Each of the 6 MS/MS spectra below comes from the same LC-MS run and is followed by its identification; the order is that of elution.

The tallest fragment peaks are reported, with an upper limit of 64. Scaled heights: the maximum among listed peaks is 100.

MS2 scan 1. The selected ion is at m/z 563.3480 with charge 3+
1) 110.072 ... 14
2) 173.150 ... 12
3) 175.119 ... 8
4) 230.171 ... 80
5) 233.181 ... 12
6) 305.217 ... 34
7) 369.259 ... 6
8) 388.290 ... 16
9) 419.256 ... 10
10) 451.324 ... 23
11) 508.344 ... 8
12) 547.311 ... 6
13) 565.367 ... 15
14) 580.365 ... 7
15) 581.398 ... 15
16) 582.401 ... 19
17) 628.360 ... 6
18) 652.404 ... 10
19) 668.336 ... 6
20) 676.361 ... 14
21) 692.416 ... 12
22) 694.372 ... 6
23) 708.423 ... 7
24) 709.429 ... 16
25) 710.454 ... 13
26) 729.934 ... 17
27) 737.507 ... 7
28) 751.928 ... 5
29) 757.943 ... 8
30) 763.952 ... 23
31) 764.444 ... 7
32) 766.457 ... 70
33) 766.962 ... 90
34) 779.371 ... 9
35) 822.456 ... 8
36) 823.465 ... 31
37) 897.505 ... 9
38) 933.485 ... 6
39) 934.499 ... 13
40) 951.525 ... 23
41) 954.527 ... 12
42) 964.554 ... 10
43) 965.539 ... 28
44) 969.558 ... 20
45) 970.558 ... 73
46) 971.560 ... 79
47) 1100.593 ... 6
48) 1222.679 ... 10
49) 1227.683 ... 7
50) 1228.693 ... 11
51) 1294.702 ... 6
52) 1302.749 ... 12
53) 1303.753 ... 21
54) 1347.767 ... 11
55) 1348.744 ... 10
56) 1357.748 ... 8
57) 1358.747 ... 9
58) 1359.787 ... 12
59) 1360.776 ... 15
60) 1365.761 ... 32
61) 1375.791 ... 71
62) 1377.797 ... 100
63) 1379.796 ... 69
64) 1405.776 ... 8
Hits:
1) [TMTpro]-K[TMTpro]QGGGSGGK[TMTpro]	0.90
Elemental formula: C54[13C]21H129N15[15N]6O21; Bonds covered: 7 of 8; Order not shown by the fragments: none
Fragment assignments:
305.217  intact tag
369.259  b1^2
451.324  y1
508.344  y2
565.367  y3
652.404  y4
709.429  y5
823.465  y7
934.499  y8-NH3
951.525  y8

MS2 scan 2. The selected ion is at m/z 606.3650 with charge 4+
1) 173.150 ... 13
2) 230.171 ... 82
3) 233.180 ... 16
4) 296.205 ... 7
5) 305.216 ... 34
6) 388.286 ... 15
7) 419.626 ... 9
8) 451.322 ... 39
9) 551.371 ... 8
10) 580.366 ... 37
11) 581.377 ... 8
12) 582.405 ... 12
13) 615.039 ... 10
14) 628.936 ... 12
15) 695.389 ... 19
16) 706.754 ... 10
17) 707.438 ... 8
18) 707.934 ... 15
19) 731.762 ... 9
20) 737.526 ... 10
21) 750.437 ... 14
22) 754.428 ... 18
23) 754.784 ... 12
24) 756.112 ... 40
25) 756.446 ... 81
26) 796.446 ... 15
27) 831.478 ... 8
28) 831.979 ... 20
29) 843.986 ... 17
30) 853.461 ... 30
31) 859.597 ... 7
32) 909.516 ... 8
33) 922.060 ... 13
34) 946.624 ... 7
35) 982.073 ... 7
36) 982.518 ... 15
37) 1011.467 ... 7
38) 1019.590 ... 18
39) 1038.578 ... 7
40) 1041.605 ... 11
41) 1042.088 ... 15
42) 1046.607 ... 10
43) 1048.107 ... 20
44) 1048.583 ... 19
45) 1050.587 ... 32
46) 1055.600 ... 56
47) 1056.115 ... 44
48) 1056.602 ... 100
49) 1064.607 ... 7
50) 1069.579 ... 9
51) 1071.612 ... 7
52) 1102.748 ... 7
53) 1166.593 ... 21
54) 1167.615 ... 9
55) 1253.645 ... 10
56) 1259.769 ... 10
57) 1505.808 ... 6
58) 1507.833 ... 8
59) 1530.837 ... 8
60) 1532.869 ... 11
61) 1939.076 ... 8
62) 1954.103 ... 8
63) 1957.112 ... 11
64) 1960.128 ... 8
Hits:
1) [TMTpro]-K[TMTpro]K[TMTpro]SPSEGTDEK[TMTpro]	0.99
Elemental formula: C81[13C]28H184N18[15N]8O33; Bonds covered: 9 of 10; Order not shown by the fragments: P4-S5
Fragment assignments:
305.216  intact tag
419.626  b3^3
451.322  y1
580.366  y2
615.039  b9^3
628.936  b3^2
695.389  y3
737.526  b1
796.446  y4
853.461  y5
922.060  b9^2
982.518  y6
1166.593  y8
1253.645  y9
1954.103  b10-H2O

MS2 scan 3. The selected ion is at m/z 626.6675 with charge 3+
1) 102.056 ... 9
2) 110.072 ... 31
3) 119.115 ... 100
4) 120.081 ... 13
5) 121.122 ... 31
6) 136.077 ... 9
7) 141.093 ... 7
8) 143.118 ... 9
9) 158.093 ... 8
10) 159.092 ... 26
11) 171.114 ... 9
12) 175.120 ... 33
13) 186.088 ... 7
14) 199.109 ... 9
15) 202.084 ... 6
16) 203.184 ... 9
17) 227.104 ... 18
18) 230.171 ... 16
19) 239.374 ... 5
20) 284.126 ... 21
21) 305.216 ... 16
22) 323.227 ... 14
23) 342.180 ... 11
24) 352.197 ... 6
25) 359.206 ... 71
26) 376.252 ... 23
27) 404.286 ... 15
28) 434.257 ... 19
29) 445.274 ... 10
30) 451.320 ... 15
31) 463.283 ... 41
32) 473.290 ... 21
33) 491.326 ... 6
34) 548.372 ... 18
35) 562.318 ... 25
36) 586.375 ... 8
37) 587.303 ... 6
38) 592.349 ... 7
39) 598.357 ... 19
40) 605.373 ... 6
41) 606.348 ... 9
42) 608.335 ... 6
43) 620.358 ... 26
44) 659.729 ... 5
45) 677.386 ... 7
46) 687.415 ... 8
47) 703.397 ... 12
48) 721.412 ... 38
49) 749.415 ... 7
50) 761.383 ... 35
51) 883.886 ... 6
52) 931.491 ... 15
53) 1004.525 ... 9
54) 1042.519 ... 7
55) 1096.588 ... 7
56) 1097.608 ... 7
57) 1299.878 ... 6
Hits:
1) [TMTpro]-VSETPEGISSLDPSR	0.99
Elemental formula: C73[13C]7H133N19[15N]2O30; Bonds covered: 8 of 14; Order not shown by the fragments: S2-E3, P5-E6, S9-D12, P13-S14
Fragment assignments:
102.056  imm(E)
158.093  y1-NH3
175.120  y1
284.126  PEG internal
305.216  intact tag
342.180  y3-NH3
359.206  y3
404.286  b1
620.358  b3
703.397  b4-H2O
721.412  b4
761.383  y7
931.491  y9
1004.525  b7
1042.519  y10-H2O

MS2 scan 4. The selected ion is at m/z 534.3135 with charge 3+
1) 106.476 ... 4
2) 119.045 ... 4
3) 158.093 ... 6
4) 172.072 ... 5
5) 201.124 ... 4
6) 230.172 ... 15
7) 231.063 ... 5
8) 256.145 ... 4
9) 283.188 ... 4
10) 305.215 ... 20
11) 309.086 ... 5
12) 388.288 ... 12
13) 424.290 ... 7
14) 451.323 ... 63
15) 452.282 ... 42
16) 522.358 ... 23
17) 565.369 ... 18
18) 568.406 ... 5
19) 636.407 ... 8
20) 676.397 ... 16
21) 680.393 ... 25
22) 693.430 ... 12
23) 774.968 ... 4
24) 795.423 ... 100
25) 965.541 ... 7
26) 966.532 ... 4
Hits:
1) [TMTpro]-FLDDLGNAK[TMTpro]	0.99
Elemental formula: C60[13C]14H119N13[15N]4O21; Bonds covered: 8 of 8; Order not shown by the fragments: none
Fragment assignments:
172.072  GN internal
231.063  DD internal
305.215  intact tag
424.290  a1
451.323  y1
452.282  b1
522.358  y2
565.369  b2
636.407  y3
676.397  y4-NH3
680.393  b3
693.430  y4
795.423  b4
965.541  b6

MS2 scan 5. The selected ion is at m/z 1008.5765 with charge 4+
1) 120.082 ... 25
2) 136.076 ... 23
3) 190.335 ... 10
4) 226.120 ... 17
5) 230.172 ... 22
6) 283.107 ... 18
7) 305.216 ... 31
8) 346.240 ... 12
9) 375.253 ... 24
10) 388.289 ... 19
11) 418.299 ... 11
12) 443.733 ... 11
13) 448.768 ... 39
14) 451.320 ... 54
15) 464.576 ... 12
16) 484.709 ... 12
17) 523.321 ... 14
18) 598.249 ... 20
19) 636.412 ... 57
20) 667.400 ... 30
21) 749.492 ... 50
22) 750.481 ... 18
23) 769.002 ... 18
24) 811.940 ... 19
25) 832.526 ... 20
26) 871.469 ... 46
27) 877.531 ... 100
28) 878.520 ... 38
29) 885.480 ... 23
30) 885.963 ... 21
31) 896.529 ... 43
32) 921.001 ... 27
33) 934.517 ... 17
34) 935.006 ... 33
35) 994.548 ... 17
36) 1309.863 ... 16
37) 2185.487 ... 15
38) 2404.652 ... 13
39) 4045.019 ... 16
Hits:
1) [TMTpro]-AFLLM[Oxidation]VSQYQQPQENEVAVLLK[TMTpro]PISEK[TMTpro]	0.90
Elemental formula: C165[13C]21H303N37[15N]6O52S; Bonds covered: 7 of 26; Order not shown by the fragments: A1-F2, V6-K22, P23-I24, S25-E26
Fragment assignments:
120.082  imm(F)
136.076  imm(Y)
226.120  QP internal
305.216  intact tag
451.320  y1
523.321  b2
598.249  PQENE internal
636.412  b3
667.400  y3
749.492  b4
832.526  b5-CH4SO
877.531  y5
878.520  b5-H2O
896.529  b5

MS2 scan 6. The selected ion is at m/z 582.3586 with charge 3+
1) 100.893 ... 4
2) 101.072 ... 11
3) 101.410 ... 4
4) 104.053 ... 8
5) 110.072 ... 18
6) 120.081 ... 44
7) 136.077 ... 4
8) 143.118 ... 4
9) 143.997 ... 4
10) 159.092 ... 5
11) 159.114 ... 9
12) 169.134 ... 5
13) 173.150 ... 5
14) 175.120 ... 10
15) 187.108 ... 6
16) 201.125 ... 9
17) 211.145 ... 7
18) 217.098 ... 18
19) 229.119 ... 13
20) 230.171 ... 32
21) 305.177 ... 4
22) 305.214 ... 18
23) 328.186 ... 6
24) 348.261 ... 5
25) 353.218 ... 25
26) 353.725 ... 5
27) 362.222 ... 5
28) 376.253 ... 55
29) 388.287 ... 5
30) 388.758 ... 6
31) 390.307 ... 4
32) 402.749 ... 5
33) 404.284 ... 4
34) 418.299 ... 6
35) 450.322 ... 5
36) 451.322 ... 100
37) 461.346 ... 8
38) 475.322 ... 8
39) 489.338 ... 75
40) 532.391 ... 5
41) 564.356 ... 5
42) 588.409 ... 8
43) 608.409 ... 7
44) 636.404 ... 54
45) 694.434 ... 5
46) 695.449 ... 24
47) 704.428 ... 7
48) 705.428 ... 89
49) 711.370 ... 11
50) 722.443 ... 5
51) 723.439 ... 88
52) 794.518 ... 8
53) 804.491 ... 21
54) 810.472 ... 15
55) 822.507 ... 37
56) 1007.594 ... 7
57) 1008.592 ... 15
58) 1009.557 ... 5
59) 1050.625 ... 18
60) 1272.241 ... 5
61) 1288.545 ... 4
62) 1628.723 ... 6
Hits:
1) [TMTpro]-AIFSVLDLMK[TMTpro]	0.99
Elemental formula: C69[13C]14H139N13[15N]4O20S; Bonds covered: 8 of 9; Order not shown by the fragments: L8-M9
Fragment assignments:
104.053  imm(M)
120.081  imm(F)
159.114  SV-CO internal
187.108  SV internal
201.125  LD-CO internal
229.119  LD internal
305.214  intact tag
328.186  VLD internal
348.261  a1
376.253  b1
451.322  y1
461.346  a2
489.338  b2
564.356  y2-H2O
608.409  a3
636.404  b3
695.449  y3
705.428  b4-H2O
723.439  b4
794.518  a5
804.491  b5-H2O
810.472  y4
822.507  b5
1050.625  b7

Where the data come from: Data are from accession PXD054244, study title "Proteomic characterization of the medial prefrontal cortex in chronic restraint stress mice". The sample was prepared from Mus musculus. Recorded for this sample: material: medial prefrontal cortex. Proteins were digested with trypsin. Instrument = Orbitrap Fusion Lumos.